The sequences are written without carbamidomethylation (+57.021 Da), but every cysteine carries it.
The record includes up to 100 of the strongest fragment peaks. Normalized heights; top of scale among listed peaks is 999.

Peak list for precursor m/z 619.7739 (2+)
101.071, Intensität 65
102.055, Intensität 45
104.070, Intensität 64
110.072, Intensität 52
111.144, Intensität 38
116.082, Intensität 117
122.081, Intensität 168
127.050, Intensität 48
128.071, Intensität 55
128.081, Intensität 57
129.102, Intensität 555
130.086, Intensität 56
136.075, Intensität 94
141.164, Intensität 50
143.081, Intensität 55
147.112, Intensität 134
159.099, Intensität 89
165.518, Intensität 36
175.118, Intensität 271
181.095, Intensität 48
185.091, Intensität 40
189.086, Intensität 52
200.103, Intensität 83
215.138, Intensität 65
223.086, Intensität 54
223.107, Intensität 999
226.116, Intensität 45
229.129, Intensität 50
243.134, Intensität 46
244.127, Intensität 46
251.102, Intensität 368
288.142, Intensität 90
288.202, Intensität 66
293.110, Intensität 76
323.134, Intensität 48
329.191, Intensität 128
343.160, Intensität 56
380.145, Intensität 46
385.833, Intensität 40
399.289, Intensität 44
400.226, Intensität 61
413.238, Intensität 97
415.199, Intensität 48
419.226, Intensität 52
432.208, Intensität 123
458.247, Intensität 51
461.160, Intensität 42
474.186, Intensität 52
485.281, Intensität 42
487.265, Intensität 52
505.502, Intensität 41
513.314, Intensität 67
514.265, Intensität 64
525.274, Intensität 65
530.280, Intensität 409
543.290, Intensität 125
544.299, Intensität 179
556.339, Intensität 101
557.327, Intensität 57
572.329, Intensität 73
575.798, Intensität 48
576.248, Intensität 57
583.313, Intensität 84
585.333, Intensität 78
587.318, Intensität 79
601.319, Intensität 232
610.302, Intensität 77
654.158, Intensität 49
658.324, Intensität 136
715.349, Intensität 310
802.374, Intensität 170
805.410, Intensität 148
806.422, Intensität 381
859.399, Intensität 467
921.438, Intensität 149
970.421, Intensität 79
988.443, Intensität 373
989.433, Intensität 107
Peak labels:
102.055: Imm-E
136.075: Imm-Y
175.118: y1+
223.107: a2+
226.116: int(AGP)
251.102: b2+
329.191: y3+
380.145: b3+
400.226: y4+
514.265: y5+
576.248: y12++
658.324: y7+
715.349: y8+
802.374: y9+
859.399: y10+
970.421: y11-H2O+
988.443: y11+
Rank 1: SYEGSGGSNAGPR
Est. probability: 99%
Formula: C49H75N17O21; Theoretical neutral mass: 1237.5323 Da; Backbone bonds with an ion: 10 of 12; Organism: Marchantia polymorpha; Residues whose order the peaks leave open: G7-S8, G11-P12

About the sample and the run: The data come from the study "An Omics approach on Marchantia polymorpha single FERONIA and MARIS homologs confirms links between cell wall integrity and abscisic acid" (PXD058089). This sample is of Marchantia polymorpha origin. Conditions of this sample: run type: fraction series; material: thallus with rhizoids; pooled conditions: Tak-1, Tak-2, Mpfer-1, Mpmri-1; extract: strong cation exchange fractionation; fraction: SCX fraction 6. Proteolytic enzyme: trypsin. Acquired on Q Exactive Plus with HCD.